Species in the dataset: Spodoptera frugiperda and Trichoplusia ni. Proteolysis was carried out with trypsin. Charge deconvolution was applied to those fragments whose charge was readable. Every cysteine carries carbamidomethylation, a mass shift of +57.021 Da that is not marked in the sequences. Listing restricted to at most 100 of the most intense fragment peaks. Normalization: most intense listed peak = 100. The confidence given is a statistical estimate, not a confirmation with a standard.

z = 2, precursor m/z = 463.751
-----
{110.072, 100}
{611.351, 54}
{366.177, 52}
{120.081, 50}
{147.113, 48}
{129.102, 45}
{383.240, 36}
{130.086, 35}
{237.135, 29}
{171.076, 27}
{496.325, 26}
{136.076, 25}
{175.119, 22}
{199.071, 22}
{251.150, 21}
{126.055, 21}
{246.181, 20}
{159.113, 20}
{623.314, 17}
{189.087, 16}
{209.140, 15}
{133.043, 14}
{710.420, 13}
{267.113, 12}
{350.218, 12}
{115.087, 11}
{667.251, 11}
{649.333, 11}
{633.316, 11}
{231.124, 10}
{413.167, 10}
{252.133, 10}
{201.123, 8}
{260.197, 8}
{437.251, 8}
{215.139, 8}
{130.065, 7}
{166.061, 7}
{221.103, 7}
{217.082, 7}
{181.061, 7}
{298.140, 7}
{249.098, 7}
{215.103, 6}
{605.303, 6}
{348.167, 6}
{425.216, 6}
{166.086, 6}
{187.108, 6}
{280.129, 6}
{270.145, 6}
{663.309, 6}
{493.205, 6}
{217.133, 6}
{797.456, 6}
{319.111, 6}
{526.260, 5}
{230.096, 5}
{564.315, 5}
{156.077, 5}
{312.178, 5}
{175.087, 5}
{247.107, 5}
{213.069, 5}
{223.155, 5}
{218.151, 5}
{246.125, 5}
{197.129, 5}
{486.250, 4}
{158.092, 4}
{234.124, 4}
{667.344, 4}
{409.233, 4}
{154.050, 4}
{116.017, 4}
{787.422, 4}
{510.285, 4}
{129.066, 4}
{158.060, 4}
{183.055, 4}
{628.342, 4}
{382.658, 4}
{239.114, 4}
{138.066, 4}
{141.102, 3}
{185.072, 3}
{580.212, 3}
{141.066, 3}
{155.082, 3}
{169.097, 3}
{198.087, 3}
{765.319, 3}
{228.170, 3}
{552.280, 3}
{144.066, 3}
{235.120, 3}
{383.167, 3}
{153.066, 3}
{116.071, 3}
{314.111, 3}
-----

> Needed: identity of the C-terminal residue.
Lysine, K.

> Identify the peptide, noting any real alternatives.
ESVDIHVK
Match probability: 99%

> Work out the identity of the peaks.
ion	m/z
y1	147.113
y2	246.181
y3	383.240
y4	496.325
y5	611.351
y6	710.420
y7	797.456
b2	217.082
y1-H2O	129.102
y1-NH3	130.086
y2-H2O	228.170
b2-H2O	199.071
b3-H2O	298.140
b4-H2O	413.167
b6-H2O	663.309
a2	189.087
internal IHV	350.218
internal DIH	366.177
immonium H	110.072

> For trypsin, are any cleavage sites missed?
No missed cleavages.

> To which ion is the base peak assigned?
Assignment for m/z 110.072: immonium H, i.e. the immonium ion of histidine.

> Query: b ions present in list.
b2.